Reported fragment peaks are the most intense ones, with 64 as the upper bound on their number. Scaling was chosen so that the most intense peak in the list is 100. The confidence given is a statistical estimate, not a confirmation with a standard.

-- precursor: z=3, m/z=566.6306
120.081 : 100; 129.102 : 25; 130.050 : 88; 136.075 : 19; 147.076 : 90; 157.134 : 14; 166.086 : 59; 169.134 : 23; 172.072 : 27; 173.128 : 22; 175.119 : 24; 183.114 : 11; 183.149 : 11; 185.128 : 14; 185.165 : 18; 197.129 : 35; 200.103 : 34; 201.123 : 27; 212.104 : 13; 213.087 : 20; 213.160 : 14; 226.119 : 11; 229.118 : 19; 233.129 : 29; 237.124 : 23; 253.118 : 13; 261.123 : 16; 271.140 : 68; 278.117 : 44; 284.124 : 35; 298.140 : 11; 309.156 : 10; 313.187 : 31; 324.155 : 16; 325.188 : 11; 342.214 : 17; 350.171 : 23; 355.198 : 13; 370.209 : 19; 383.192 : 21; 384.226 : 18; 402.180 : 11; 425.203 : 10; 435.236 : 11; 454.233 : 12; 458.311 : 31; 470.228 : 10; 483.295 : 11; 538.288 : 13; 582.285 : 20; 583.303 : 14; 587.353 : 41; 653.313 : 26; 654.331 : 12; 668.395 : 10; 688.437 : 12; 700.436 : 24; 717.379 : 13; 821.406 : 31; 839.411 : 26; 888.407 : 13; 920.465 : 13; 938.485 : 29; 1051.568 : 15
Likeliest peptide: VPPETIDSVIVGNVMQ [highly likely]
Elemental formula: C74H124N18O25S | Calculated monoisotopic mass: 1696.8706 Da | Error: -0.4 ppm | Intensity explained: 37% | Bonds covered: 6 of 15 | Taxon: Mus musculus | Precursor neutral mass: 1696.870 Da | Order taken from the database: V1-P2, P3-S8, V11-V14
Peak assignments: 130.050 -> y1-NH3+, 147.076 -> y1+, 169.134 -> a2+, 197.129 -> b2+, 271.140 -> int VGN, 278.117 -> y2+, 324.155 -> int PPE, 370.209 -> int VGNV, 384.226 -> int IVGN, 402.180 -> int GNVM, 425.203 -> int PPET, 538.288 -> int PPETI, 653.313 -> int PPETID, 821.406 -> b8-H2O+, 839.411 -> b8+, 920.465 -> b9-H2O+, 938.485 -> b9+, 1051.568 -> b10+

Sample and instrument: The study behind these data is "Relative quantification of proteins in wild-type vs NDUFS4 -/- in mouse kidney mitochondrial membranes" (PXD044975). Source organism: Mus musculus. For digestion, trypsin was used. Which instrument and fragmentation? Q Exactive HF and HCD.